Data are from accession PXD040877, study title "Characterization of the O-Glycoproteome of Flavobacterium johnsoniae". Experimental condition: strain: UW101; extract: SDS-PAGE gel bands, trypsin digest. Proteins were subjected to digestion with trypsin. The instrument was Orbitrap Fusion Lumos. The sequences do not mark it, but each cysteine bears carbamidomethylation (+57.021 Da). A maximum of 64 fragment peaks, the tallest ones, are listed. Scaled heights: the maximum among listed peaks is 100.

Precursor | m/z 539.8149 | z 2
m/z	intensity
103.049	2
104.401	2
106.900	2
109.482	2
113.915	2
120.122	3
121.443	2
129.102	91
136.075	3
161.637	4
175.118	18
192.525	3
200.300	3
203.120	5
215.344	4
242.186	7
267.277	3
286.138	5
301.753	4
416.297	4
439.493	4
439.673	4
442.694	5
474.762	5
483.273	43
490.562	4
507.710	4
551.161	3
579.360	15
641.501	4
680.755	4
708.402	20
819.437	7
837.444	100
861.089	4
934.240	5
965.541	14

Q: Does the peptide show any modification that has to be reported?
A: No.

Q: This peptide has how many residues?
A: 8 amino acid residues.

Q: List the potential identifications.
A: IKEEYIKR (prob. 99%)

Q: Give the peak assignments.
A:
- imm(Y), 136.075
- y1+, 175.118
- b2+, 242.186
- y3+, 416.297
- y7-NH3++, 474.762
- y7++, 483.273
- y4+, 579.360
- y5+, 708.402
- y6-H2O+, 819.437
- y6+, 837.444
- y7+, 965.541

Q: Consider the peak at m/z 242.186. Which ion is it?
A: At m/z 242.186: b2+, corresponding to the first 2 residues (IK), charge 1+.

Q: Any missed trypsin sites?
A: 2: after K2 and K7.

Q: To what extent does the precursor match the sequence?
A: Theoretical m/z = 539.8164, thus error = -2.8 ppm.

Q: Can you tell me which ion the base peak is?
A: The ion at m/z 837.444 is y6+, corresponding to the last 6 residues (EEYIKR), charge 1+.